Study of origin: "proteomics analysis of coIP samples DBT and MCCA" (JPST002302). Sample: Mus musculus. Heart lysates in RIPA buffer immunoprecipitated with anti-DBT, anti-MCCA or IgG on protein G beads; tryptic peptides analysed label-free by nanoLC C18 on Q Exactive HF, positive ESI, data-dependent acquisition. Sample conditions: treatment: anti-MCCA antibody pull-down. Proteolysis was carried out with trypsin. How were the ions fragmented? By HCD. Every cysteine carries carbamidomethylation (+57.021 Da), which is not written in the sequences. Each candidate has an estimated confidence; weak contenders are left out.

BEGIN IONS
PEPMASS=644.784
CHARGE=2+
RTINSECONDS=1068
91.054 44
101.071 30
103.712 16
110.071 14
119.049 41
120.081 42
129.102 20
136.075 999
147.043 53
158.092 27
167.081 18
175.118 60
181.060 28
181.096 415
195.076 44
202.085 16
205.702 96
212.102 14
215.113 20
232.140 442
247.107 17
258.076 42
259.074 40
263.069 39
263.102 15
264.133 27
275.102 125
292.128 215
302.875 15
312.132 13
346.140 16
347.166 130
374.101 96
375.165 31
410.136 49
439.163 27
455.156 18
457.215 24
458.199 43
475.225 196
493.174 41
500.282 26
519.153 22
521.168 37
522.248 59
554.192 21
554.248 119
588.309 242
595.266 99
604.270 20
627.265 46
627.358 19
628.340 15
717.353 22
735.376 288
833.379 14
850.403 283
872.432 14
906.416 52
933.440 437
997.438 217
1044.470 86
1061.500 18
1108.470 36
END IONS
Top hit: YQM(+15.99)DFLQDGR (high)
Mods: oxidation on M3
Formula: C55H81N15O19S
Monoisotopic mass: 1287.5554 Da
Cleavages seen: 8 of 9
Protein match: Titin (Ttn, A2ASS6)
Location: 1339-1348
Order taken from the database: Y1-Q2
Fragment annotation: 101.071: Imm-Q, 120.081: Imm-F, 136.075: Imm-Y, 158.092: y1-NH3+, 175.118: y1+, 215.113: y2-NH3+, 232.140: y2+, 263.069: M(+15.99)D internal, 263.102: DF internal, 264.133: a2+, 275.102: b2-NH3+, 292.128: b2+, 347.166: y3+, 375.165: b3-CH4SO+, 410.136: M(+15.99)DF internal, 439.163: b3+, 457.215: y4-H2O+, 458.199: y4-NH3+, 475.225: y4+, 554.192: b4+, 554.248: y9-H2O++, 588.309: y5+, 735.376: y6+, 833.379: y7-NH3+, 850.403: y7+, 933.440: y8-CH4SO+, 997.438: y8+, 1061.500: y9-CH4SO+, 1108.470: y9-NH3+